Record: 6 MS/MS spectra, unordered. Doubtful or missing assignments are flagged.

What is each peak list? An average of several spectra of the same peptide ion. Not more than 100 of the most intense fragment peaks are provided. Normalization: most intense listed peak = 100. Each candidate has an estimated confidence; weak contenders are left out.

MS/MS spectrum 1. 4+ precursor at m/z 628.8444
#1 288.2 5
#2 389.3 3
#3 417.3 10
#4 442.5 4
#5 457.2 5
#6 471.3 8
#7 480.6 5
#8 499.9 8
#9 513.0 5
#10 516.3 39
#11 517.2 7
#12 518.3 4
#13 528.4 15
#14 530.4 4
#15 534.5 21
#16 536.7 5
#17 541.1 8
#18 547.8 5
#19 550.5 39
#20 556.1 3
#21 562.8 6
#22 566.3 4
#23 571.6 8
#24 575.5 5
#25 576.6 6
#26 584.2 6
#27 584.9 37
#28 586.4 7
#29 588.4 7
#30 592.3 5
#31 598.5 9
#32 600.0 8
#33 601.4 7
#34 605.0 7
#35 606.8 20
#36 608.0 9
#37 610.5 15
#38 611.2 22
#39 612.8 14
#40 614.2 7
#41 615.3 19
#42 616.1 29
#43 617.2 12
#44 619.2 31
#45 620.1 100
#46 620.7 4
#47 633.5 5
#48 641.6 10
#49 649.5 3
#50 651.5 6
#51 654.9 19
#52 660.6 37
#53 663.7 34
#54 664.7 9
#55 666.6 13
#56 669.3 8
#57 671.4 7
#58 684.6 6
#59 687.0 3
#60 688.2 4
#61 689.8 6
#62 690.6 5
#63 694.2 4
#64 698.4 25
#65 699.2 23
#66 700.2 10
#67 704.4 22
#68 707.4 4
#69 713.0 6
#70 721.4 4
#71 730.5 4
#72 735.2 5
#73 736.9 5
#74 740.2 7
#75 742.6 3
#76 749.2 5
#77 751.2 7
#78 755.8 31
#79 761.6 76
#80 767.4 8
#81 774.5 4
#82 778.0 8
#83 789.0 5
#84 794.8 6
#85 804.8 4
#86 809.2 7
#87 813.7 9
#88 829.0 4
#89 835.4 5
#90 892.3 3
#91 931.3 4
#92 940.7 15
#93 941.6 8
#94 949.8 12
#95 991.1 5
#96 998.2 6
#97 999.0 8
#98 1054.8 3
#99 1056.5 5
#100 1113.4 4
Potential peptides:
* LVYAHFPININLTENGTVVEIR | high
Monoisotopic mass: 2511.3486 Da; Intensity explained: 23%; Backbone bonds with an ion: 10 of 21; Residues the ladder does not order: L1-H5, F6-I8, L12-E14, N15-T17, I21-R22
Fragment ions:
| m/z | ion |
|---|---|
| 288.2 | y2 |
| 417.3 | y3 |
| 516.3 | y4 |
| 615.3 | y5 |
| 616.1 | y11^2 |
| 584.2 | b5 |
| 471.3 | b8^2 |
| 528.4 | b9^2 |
| 584.9 | b10^2 |
| 813.7 | b14^2 |
| 949.8 | b17^2 |
| 999.0 | b18^2 |
| 606.8 | y11-H2O^2 |
| 940.7 | b17-H2O^2 |
| 698.4 | b12^2 or y6-H2O |
| 517.2 | y4+i |

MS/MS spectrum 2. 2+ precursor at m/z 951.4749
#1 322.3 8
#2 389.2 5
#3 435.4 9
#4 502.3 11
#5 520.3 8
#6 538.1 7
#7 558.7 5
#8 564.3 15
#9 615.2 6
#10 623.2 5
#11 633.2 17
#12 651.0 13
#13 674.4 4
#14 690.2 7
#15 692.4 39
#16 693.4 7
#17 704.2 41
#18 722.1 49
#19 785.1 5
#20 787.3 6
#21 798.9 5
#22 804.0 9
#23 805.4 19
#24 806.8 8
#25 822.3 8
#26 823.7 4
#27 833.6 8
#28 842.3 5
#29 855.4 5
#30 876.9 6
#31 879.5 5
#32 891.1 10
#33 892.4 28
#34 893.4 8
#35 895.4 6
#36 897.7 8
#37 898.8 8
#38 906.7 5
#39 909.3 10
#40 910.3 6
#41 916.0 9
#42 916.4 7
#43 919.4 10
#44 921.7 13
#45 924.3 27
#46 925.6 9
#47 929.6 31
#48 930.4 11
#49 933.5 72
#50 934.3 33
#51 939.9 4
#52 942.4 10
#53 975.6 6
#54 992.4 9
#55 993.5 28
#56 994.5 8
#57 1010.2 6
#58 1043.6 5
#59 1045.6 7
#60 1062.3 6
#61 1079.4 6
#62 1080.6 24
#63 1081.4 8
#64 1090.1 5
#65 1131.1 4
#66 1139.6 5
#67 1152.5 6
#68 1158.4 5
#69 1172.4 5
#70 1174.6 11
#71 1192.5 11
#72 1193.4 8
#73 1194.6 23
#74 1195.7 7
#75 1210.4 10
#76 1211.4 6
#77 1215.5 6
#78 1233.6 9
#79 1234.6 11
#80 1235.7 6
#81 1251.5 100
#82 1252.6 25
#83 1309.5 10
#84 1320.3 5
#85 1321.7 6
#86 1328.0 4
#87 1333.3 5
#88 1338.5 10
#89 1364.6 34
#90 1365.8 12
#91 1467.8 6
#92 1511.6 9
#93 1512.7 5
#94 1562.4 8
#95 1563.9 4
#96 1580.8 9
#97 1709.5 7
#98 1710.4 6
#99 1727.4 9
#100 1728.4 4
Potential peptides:
* MSATFIGNSTSIQEIFR | high
Monoisotopic mass: 1900.9353 Da; Intensity explained: 50%; Backbone bonds with an ion: 13 of 16; Residues the ladder does not order: M1-A3, F16-R17
Fragment ions:
| m/z | ion |
|---|---|
| 322.3 | y2 |
| 435.4 | y3 |
| 564.3 | y4 |
| 692.4 | y5 |
| 805.4 | y6 |
| 892.4 | y7 |
| 993.5 | y8 |
| 1080.6 | y9 |
| 1194.6 | y10 |
| 1251.5 | y11 |
| 1364.6 | y12 |
| 1511.6 | y13 |
| 806.8 | y14^2 |
| 538.1 | b5 |
| 822.3 | b8 |
| 909.3 | b9 |
| 1210.4 | b12 |
| 1338.5 | b13 |
| 1467.8 | b14 |
| 1580.8 | b15 |
| 975.6 | y8-H2O |
| 1233.6 | y11-H2O |
| 1234.6 | y11-NH3 |
| 520.3 | b5-H2O |
| 633.2 | b6-H2O |
| 690.2 | b7-H2O |
| 992.4 | b10-H2O |
| 1079.4 | b11-H2O |
| 1192.5 | b12-H2O |
| 1321.7 | b13-NH3 |
| 623.2 | a6 |
| 942.4 | precursor-H2O^2 |
| 693.4 | y5+i |
| 893.4 | y7+i |
| 910.3 | b9+i |
| 994.5 | y8+i |
| 1081.4 | y9+i |
| 1195.7 | y10+i |
| 1211.4 | b12+i |
| 1235.7 | y11-NH3+i |
| 1252.6 | y11+i |
| 1512.7 | y13+i |

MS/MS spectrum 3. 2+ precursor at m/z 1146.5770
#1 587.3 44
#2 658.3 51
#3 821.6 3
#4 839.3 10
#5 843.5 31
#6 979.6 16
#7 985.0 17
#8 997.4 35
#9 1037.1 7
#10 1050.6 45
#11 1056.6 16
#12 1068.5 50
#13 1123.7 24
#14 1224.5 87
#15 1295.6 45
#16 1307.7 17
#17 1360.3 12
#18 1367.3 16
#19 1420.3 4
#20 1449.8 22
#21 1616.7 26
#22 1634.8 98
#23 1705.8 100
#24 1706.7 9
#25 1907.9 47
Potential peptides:
* LATVPTGGAASAAPAAAAGGAAPAAEEA | fairly high
Monoisotopic mass: 2291.1394 Da; Intensity explained: 91%; Backbone bonds with an ion: 9 of 27; Residues the ladder does not order: L1-V4, P5-A10, S11-A12, P14-A15, G19-A21, P23-A28
Fragment ions:
| m/z | ion |
|---|---|
| 587.3 | y6 |
| 658.3 | y7 |
| 843.5 | y10 |
| 1056.6 | y13 |
| 1224.5 | y15 |
| 1295.6 | y16 |
| 1907.9 | y24 |
| 839.3 | b10 |
| 997.4 | b12 |
| 1068.5 | b13 |
| 1307.7 | b16 |
| 1449.8 | b18 |
| 1634.8 | b21 |
| 1705.8 | b22 |
| 821.6 | b10-H2O |
| 979.6 | b12-H2O |
| 1050.6 | b13-H2O |
| 1616.7 | b21-H2O |
| 1706.7 | b22+i |

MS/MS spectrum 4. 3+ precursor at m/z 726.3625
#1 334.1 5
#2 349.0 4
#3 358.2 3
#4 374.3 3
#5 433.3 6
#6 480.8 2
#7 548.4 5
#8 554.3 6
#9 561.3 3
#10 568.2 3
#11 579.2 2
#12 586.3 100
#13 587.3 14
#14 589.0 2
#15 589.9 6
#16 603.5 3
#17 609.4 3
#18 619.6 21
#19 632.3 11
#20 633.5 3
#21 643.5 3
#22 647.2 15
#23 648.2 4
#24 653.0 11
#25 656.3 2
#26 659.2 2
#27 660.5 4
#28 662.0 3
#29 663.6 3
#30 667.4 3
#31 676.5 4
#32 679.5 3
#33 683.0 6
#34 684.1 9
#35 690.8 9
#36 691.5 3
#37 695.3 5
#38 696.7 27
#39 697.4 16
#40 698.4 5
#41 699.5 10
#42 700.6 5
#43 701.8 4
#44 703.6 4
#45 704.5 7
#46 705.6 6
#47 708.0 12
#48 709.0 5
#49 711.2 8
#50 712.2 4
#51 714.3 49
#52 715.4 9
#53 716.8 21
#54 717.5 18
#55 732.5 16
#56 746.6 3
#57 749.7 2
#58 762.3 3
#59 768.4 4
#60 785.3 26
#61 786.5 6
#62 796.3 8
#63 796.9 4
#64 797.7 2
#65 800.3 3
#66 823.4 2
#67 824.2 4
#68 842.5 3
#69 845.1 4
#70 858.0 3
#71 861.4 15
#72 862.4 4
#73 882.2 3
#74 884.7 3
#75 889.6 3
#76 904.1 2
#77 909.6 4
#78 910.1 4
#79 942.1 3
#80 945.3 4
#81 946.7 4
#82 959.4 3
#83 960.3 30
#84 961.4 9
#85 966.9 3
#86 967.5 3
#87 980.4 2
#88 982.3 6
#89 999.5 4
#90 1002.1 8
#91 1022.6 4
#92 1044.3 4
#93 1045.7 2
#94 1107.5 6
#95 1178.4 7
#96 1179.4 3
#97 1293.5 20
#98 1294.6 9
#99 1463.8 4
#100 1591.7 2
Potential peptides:
* M(+15.99)LVGMVDVVFADVAQPDQAR | low
* MLVGM(+15.99)VDVVFADVAQPDQAR | low
Too few site-determining ions to place the modification firmly.
Fragment ions for the first candidate:
| m/z | ion |
|---|---|
| 586.3 | y5 |
| 714.3 | y6 |
| 785.3 | y7 |
| 999.5 | y9 |
| 609.4 | y11^2 |
| 647.2 | b6 |
| 762.3 | b7 |
| 861.4 | b8 |
| 960.3 | b9 |
| 1107.5 | b10 |
| 554.3 | b10^2 |
| 1293.5 | b12 |
| 696.7 | b13^2 |
| 732.5 | b14^2 |
| 1591.7 | b15 |
| 796.3 | b15^2 |
| 1002.1 | b19^2 |
| 568.2 | y5-H2O |
| 699.5 | y13-H2O^2 |
| 587.3 | y5+i |
| 648.2 | b6+i |
| 715.4 | y6+i |
| 862.4 | b8+i |
| 961.4 | b9+i |
| 1294.6 | b12+i |

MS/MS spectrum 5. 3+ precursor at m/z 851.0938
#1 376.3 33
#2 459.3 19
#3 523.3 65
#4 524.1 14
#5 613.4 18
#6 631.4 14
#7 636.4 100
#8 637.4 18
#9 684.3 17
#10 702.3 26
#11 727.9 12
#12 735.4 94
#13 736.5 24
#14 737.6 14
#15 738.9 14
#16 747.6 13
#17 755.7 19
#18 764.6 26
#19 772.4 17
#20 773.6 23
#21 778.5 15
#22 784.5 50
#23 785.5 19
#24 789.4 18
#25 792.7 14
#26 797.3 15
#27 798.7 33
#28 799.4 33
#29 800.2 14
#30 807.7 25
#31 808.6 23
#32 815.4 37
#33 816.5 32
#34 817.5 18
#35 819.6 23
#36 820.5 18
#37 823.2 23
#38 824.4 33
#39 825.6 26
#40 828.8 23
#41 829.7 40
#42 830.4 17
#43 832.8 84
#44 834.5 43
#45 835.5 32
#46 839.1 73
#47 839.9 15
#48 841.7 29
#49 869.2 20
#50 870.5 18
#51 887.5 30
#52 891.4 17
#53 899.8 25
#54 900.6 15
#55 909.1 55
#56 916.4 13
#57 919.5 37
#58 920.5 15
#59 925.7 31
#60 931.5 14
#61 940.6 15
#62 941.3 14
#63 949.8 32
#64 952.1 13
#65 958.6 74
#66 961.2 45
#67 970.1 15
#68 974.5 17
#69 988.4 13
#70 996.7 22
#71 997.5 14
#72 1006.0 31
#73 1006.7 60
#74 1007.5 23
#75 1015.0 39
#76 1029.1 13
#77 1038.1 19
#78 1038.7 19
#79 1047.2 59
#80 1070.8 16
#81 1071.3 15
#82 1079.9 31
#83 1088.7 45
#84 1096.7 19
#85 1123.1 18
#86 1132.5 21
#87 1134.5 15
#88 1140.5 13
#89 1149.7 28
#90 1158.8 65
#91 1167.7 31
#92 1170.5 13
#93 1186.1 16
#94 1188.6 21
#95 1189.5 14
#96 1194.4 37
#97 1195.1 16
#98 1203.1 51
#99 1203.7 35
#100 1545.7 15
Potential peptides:
* SNGTVTAANASTLNDGASALVLM(+15.99)SAAK | high
Monoisotopic mass: 2550.2595 Da; Intensity explained: 49%; Backbone bonds with an ion: 17 of 26; Residues the ladder does not order: S1-T4, N9-A10, N14-A17, A19-L20, S24-A25
Fragment ions:
| m/z | ion |
|---|---|
| 376.3 | y4 |
| 523.3 | y5 |
| 636.4 | y6 |
| 735.4 | y7 |
| 919.5 | y9 |
| 1006.7 | y10 |
| 738.9 | y15^2 |
| 789.4 | y16^2 |
| 832.8 | y17^2 |
| 925.7 | y19^2 |
| 961.2 | y20^2 |
| 996.7 | y21^2 |
| 1047.2 | y22^2 |
| 1096.7 | y23^2 |
| 459.3 | b5 |
| 631.4 | b7 |
| 702.3 | b8 |
| 887.5 | b10 |
| 974.5 | b11 |
| 1188.6 | b13 |
| 1545.7 | b17 |
| 773.6 | b17^2 |
| 909.1 | b20^2 |
| 958.6 | b21^2 |
| 1015.0 | b22^2 |
| 1088.7 | b23^2 |
| 1167.7 | b25^2 |
| 1203.1 | b26^2 |
| 799.4 | b9-NH3 |
| 764.6 | b17-H2O^2 |
| 1123.1 | b24-H2O^2 |
| 1158.8 | b25-H2O^2 |
| 637.4 | y6+i |
| 736.5 | y7+i |
| 920.5 | y9+i |
| 1189.5 | b13+i |

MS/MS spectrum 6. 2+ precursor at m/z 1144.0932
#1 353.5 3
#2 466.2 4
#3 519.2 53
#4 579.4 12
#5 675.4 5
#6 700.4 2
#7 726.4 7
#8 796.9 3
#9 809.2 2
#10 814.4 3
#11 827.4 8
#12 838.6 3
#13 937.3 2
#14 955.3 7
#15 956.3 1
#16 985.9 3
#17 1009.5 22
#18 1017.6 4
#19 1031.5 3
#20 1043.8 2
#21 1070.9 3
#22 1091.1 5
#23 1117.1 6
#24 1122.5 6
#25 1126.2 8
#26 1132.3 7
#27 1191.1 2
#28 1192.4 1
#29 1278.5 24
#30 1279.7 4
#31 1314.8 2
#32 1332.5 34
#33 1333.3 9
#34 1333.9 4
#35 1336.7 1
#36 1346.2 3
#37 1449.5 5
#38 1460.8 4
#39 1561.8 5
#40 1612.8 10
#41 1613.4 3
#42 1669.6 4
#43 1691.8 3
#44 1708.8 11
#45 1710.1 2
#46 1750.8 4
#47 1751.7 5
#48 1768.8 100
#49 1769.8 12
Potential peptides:
* Q(-17.03)QILIFTQPLIGNYGVPDC(+57.02)K | high
Monoisotopic mass: 2286.1718 Da; Intensity explained: 79%; Backbone bonds with an ion: 9 of 19; Residues the ladder does not order: Q1-L4, P9-L10, G12-Y14, G15-V16, P17-K20
Fragment ions:
| m/z | ion |
|---|---|
| 519.2 | y4 |
| 675.4 | y6 |
| 1009.5 | y9 |
| 1122.5 | y10 |
| 1332.5 | y12 |
| 1460.8 | y13 |
| 1561.8 | y14 |
| 1708.8 | y15 |
| 466.2 | b4 |
| 579.4 | b5 |
| 726.4 | b6 |
| 827.4 | b7 |
| 955.3 | b8 |
| 1278.5 | b11 |
| 1612.8 | b14 |
| 1768.8 | b16 |
| 1691.8 | y15-NH3 |
| 937.3 | b8-H2O |
| 1750.8 | b16-H2O |
| 956.3 | b8+i |
| 1279.7 | b11+i |
| 1333.3 | y12+i |
| 1769.8 | b16+i |

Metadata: The sample was prepared from Schizosaccharomyces pombe. Tandem mass spectra were obtained by CID. Fragment tolerance: 0.5 m/z.